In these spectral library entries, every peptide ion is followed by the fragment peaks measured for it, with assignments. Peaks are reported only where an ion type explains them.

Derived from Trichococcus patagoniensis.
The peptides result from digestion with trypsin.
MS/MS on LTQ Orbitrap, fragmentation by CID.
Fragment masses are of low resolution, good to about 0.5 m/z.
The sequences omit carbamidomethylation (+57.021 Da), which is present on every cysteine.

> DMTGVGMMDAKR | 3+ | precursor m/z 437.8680
246.83 16 b2
310.73 2 y5²⁺
348.09 9 b3
404.59 18 y7²⁺
482.77 26 y9²⁺
533.12 100 y10²⁺
751.41 3 y6
808.33 4 y7
Confidence: high

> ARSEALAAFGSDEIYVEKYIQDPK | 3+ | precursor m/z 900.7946
699.32 2 b7
763.10 4 y6
770.23 4 b8
889.28 4 a9
917.23 4 b9
1020.32 2 y8
1093.32 4 y19²⁺
1229.38 100 b22²⁺
1282.37 4 y10
1283.52 2 y10 isotope
1418.34 4 b14
1680.43 2 b16
Confidence: high

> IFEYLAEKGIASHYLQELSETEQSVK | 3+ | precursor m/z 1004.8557
691.04 32 y6
730.05 21 b13²⁺
802.20 25 y7-H2O
812.01 51 b14²⁺
836.94 19 y14-H2O²⁺
866.08 20 b7
880.26 24 y15-H2O²⁺
889.41 21 y15²⁺
907.11 64 y8
932.57 92 b16²⁺
1020.39 75 y9
1021.26 28 y9 isotope
1053.57 100 b18²⁺
1074.04 54 y19²⁺
1138.56 64 y20²⁺
1164.49 22 b10
1174.10 80 y21²⁺
1230.42 42 y22²⁺
1235.58 18 b11
1277.42 98 y11
1278.42 30 y11 isotope
1312.53 35 y23²⁺
1322.36 28 b12
1340.54 31 b23²⁺
1376.99 90 y24²⁺
1390.62 63 y12
1434.07 42 b25²⁺
1553.46 35 y13
1554.35 22 y13 isotope
Confidence: high